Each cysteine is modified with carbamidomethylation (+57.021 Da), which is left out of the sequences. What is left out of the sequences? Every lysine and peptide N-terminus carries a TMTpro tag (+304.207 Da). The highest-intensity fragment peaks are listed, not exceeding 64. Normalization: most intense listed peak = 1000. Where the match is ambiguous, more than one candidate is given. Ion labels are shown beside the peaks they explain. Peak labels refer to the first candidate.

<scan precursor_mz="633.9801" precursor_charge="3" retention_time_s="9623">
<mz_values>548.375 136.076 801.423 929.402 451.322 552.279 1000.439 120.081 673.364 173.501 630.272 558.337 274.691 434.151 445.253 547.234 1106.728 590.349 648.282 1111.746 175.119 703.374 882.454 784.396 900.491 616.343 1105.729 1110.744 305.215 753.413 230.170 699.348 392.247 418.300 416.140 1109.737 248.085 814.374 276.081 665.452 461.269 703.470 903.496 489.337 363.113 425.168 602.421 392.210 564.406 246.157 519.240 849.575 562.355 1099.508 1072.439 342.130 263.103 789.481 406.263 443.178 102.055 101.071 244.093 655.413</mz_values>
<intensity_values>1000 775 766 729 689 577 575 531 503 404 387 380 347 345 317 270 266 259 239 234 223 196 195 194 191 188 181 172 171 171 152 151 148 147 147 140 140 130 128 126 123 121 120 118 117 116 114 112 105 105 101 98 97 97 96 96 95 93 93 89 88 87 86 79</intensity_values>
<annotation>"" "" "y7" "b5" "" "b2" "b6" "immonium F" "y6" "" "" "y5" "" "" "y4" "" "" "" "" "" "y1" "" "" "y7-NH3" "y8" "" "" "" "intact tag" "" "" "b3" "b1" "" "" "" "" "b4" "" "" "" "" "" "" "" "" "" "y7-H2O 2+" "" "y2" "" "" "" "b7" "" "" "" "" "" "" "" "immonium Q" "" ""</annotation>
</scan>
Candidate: SCFDDAVQDIAQAR
Conf.: 99%
Chemical formula: C73[13C]7H127N21[15N]2O28S
Calculated monoisotopic mass: 1898.9117 Da
Mass error: +3.6 ppm
Intensity explained: 39%
Protein: Kelch domain-containing protein 4 (Klhdc4, Q921I2)
Position in protein: 570-583
Taxon: Mus musculus
Measured neutral mass: 1898.918 Da
Residues whose order the peaks leave open: A11-Q12

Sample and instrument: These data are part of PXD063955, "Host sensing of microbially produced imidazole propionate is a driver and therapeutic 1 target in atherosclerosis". Sample origin: Mus musculus. Protease for the digest: trypsin. Instrument: Orbitrap Fusion (fragmentation by HCD).